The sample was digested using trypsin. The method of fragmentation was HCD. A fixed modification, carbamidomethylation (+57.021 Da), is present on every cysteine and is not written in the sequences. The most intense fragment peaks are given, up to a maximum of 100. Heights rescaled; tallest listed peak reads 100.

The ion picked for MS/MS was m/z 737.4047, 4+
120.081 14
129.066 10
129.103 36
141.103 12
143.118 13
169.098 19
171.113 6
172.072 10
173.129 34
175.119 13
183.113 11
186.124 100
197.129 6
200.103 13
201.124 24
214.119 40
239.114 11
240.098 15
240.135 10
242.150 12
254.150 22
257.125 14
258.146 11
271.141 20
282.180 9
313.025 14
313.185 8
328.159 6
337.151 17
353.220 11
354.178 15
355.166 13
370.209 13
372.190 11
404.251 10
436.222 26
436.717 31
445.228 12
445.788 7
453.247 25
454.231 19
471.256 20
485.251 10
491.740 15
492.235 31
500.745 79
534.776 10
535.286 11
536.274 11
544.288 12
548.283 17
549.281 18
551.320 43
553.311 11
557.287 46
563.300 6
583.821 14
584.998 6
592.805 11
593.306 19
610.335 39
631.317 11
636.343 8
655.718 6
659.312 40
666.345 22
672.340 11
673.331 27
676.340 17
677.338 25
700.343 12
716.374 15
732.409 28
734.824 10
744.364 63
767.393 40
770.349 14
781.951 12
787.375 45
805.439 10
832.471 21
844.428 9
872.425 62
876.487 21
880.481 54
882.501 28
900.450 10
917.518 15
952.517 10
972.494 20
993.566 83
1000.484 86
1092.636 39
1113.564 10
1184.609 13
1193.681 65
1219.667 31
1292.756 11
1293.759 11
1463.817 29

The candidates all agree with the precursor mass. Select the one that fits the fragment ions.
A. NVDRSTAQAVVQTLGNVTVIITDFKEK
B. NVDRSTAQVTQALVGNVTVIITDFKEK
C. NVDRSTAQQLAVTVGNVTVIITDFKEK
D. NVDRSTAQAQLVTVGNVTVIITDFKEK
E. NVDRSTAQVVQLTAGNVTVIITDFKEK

NVDRSTAQQLAVTVGNVTVIITDFKEK, listed as C. Matched ions (b and y): 17 for A, 18 for B, 26 for C, 21 for D and 17 for E.

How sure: very high
Fragment assignments:
y3 404.251
y4 551.320
y5 666.345
y6 767.393
y7 880.481
y8 993.566
y9 1092.636
y10 1193.681
y11 1292.756
y13 1463.817
y13++ 732.409
y14++ 781.951
y15++ 832.471
y17++ 917.518
b2 214.119
b4 485.251
b6 673.331
b7 744.364
b8 872.425
b8++ 436.717
b9 1000.484
b9++ 500.745
b10 1113.564
b10++ 557.287
b11 1184.609
b11++ 592.805
y1-H2O 129.103
y2-H2O 258.146
b6-H2O++ 328.159
b9-H2O++ 491.740
b9-NH3++ 492.235
b10-H2O++ 548.283
a2 186.124
a7 716.374
a8 844.428
a9 972.494
AV-CO internal 143.118
AV internal 171.113
GN internal 172.072
VT-CO internal 173.129
VT-H2O internal 183.113
AQ internal 200.103
VT internal 201.124
QL internal 242.150
QQ internal 257.125
VGN internal 271.141
QLA internal 313.185
QQL internal 370.209
TVGN internal 372.190
immonium F 120.081
y11 isotope 1293.759